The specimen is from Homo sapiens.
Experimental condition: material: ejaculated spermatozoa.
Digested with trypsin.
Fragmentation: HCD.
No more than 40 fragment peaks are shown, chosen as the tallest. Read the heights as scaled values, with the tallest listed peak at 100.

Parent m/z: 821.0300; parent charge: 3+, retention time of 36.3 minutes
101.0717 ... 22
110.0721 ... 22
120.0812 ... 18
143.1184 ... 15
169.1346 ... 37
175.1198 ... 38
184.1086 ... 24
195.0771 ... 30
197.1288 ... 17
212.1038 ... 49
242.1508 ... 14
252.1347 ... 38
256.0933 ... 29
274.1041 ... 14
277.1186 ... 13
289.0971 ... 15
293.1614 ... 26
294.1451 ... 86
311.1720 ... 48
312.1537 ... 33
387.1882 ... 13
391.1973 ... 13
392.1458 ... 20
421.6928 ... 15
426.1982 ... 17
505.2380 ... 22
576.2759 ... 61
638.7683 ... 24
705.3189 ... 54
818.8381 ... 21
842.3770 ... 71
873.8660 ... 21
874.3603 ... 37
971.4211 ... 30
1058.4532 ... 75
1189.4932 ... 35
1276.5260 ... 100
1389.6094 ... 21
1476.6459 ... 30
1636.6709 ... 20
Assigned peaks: 101.0717 [Imm-Q] | 110.0721 [Imm-H] | 169.1346 [internal-PV-CO] | 175.1198 [y1] | 184.1086 [a2] | 195.0771 [b2-NH3] | 197.1288 [internal-PV] | 212.1038 [b2] | 242.1508 [internal-IQ] | 256.0933 [internal-DTG-H2O] | 274.1041 [internal-DTG] | 289.0971 [internal-QC(cam)] | 293.1614 [b3-H2O] | 294.1451 [b3-NH3] | 311.1720 [b3] | 312.1537 [internal-PVD] | 387.1882 [internal-DTGI] | 391.1973 [y3] | 421.6928 [y7 2+] | 426.1982 [b4] | 505.2380 [y4] | 576.2759 [y5] | 638.7683 [y11 2+] | 705.3189 [y6] | 818.8381 [y14 2+] | 842.3770 [y7] | 873.8660 [y15-H2O 2+] | 874.3603 [y15-NH3 2+] | 971.4211 [y8] | 1058.4532 [y9] | 1189.4932 [y10] | 1276.5260 [y11] | 1389.6094 [y12] | 1476.6459 [y13] | 1636.6709 [y14]
ID: NPVDTGIQC(cam)SISMSEHEANSER
P(correct): 99%
Lower-ranked matches: n/a
PTMs: carbamidomethylation on C9
Molecular formula: C97H157N31O40S2
Theoretical neutral mass: 2460.0646 Da
Error: +1.5 ppm
Share of listed intensity explained: 92%
Protein: Dynein axonemal intermediate chain 2 (DNAI2, Q9GZS0)
Location: 45-66
Measured neutral mass: 2460.068 Da